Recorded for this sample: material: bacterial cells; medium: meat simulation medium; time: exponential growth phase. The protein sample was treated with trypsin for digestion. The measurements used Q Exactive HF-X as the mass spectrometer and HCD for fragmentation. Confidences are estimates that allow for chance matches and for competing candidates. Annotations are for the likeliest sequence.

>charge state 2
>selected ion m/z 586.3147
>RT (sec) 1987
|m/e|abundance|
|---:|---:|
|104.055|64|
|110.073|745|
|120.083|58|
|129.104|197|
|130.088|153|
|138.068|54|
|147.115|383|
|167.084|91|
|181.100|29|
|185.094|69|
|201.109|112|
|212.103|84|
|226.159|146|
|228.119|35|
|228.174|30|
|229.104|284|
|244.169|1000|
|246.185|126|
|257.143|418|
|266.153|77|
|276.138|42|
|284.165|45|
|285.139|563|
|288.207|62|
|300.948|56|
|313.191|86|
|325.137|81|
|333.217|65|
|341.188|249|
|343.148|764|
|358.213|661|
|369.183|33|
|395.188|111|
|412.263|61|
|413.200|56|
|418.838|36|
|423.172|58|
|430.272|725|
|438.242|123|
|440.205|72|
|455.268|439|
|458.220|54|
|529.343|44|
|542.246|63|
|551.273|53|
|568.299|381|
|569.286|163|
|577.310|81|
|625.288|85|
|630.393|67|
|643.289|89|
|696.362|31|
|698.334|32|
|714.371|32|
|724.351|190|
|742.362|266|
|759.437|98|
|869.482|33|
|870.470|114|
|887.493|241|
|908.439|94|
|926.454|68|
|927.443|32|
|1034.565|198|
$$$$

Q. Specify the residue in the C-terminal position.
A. The residue is lysine (K).

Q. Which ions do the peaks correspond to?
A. 147.115: y1+ +K | 246.185: y2+ +V | 333.217: y3+ +S | 430.272: y4+ +P | 529.343: y5+ +V | 630.393: y6+ +T | 759.437: y7+ +E | 887.493: y8+ +Q | 1034.565: y9+ +F | 285.139: b2+ +HF | 413.200: b3+ +Q | 542.246: b4+ +E | 643.289: b5+ +T | 742.362: b6+ +V | 926.454: b8+ +PS | 129.104: y1-H2O+ | 130.088: y1-NH3+ | 228.174: y2-H2O+ | 412.263: y4-H2O+ | 869.482: y8-H2O+ | 870.470: y8-NH3+ | 395.188: b3-H2O+ | 625.288: b5-H2O+ | 724.351: b6-H2O+ | 908.439: b8-H2O+ | 257.143: a2+ | 714.371: a6+ | 577.310: precursor-H2O++ | 167.084: PS-H2O internal | 185.094: PS internal | 266.153: VPS-H2O internal | 276.138: FQ internal | 284.165: VPS internal | 110.073: imm. H | 120.083: imm. F

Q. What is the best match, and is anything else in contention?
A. HFQETVPSVK [high, 99%]

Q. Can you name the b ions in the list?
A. b2, b3, b4, b5, b6 and b8.